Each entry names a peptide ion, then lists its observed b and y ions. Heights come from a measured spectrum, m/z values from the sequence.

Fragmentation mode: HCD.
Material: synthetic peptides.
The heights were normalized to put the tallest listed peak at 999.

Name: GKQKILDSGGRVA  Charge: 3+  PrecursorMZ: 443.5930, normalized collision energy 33
-----
(546.299 999) "y6"
(661.326 785) "y7"
(459.267 541) "y5"
(774.410 295) "y8"
(186.124 246) "b2"
(887.495 158) "y9"
(555.361 149) "b5"
(402.246 146) "y4"
(442.277 117) "b4"
(278.184 101) "b5 2+"
(314.182 98) "b3"
(508.298 86) "y10 2+"
(392.240 73) "b7 2+"
(334.726 72) "b6 2+"
(273.653 62) "y6 2+"
(572.328 60) "y11 2+"
(668.445 31) "b6"
(435.756 16) "b8 2+"
(783.472 15) "b7"
(189.123 13) "y2"
(230.137 12) "y5 2+"
(345.224 10) "y3"
(870.504 9) "b8"
(387.709 8) "y8 2+"
(1015.589 7) "y10"
(221.642 6) "b4 2+"
(331.167 5) "y7 2+"
(464.267 4) "b9 2+"
-----

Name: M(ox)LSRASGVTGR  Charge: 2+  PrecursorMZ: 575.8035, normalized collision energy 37
-----
(576.310 999) "y6"
(647.347 257) "y7"
(175.119 208) "y1"
(502.286 98) "y10 2+"
(445.744 69) "y9 2+"
(489.278 62) "y5"
(719.350 53) "b7"
(333.188 39) "y3"
(232.140 35) "y2"
-----

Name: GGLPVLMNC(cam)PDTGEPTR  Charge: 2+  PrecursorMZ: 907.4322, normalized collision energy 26
-----
(793.869 999) "y14 2+"
(872.411 418) "y8"
(1146.484 387) "y10"
(1277.525 354) "y11"
(1032.442 241) "y9"
(373.219 231) "y3"
(537.340 204) "b6"
(424.255 203) "b5"
(1390.609 200) "y12"
(668.380 158) "b7"
(660.331 100) "y6"
(942.454 87) "b9"
(325.187 72) "b4"
(695.808 61) "y12 2+"
(559.283 59) "y5"
(782.423 54) "b8"
(850.411 53) "y15 2+"
(175.119 49) "y1"
(228.134 37) "b3"
(1489.677 32) "y13"
(1586.730 28) "y14"
(1441.645 15) "b14"
(502.262 12) "y4"
(1255.581 9) "b12"
-----

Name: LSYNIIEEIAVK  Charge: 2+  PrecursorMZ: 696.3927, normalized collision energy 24
-----
(801.472 999) "y7"
(688.388 405) "y6"
(1028.599 293) "y9"
(914.556 265) "y8"
(591.314 245) "b5"
(478.230 225) "b4"
(596.335 204) "y10 2+"
(1191.662 193) "y10"
(201.123 143) "b2"
(317.218 103) "y3"
(1278.694 103) "y11"
(147.113 93) "y1"
(559.345 88) "y5"
(246.181 60) "y2"
(430.302 55) "y4"
(704.398 43) "b6"
(364.187 27) "b3"
(639.851 25) "y11 2+"
(962.483 24) "b8"
(1146.604 23) "b10"
(1075.567 18) "b9"
(833.440 16) "b7"
(1245.672 15) "b11"
(514.803 9) "y9 2+"
(457.781 6) "y8 2+"
-----

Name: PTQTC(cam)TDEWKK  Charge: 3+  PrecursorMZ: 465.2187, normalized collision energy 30
-----
(705.357 999) "y5"
(806.404 901) "y6"
(1067.483 821) "y8"
(648.798 782) "y10 2+"
(461.287 703) "y3"
(428.214 672) "b4"
(275.208 584) "y2"
(147.113 535) "y1"
(966.435 465) "y7"
(590.330 440) "y4"
(199.108 381) "b2"
(327.166 363) "b3"
(534.245 274) "y8 2+"
(598.274 268) "y9 2+"
(588.245 207) "b5"
(483.721 184) "y7 2+"
(403.706 146) "y6 2+"
(804.319 137) "b7"
(353.182 132) "y5 2+"
(231.147 59) "y3 2+"
(295.668 44) "y4 2+"
-----

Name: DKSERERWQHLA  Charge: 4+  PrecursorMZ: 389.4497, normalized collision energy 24
-----
(451.553 999) "b10 3+"
(437.890 440) "y10 3+"
(608.297 225) "b9 2+"
(676.826 212) "b10 2+"
(203.139 141) "y2"
(480.588 125) "y11 3+"
(489.248 81) "b11 3+"
(405.867 26) "b9 3+"
(365.865 23) "y8 3+"
(408.879 21) "y9 3+"
(470.243 20) "y7 2+"
(244.129 7) "b2"
-----

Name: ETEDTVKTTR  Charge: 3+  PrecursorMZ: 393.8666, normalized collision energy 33
-----
(505.309 999) "y4"
(377.214 822) "y3"
(175.119 624) "y1"
(410.730 290) "y7 2+"
(604.378 284) "y5"
(353.216 277) "y6 2+"
(475.251 216) "y8 2+"
(276.167 140) "y2"
(705.425 138) "y6"
-----

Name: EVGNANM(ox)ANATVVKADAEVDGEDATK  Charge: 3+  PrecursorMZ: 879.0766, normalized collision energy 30
-----
(1220.528 999) "y12"
(916.947 822) "y18 2+"
(1083.005 805) "y21 2+"
(674.815 749) "y13 2+"
(620.289 673) "y6"
(952.466 656) "y19 2+"
(1204.056 646) "y24 2+"
(834.384 572) "y8"
(1348.623 557) "y13"
(1034.464 501) "y10"
(735.316 492) "y7"
(1149.491 423) "y11"
(824.407 415) "y16 2+"
(1025.984 402) "y20 2+"
(963.427 373) "y9"
(859.926 342) "y17 2+"
(1447.691 342) "y14"
(319.198 315) "y3"
(229.118 302) "b2"
(724.349 278) "y14 2+"
(248.160 266) "y2"
(434.225 226) "y4"
(1647.807 131) "y16"
(147.113 123) "y1"
(471.220 119) "b5"
(773.883 116) "y15 2+"
-----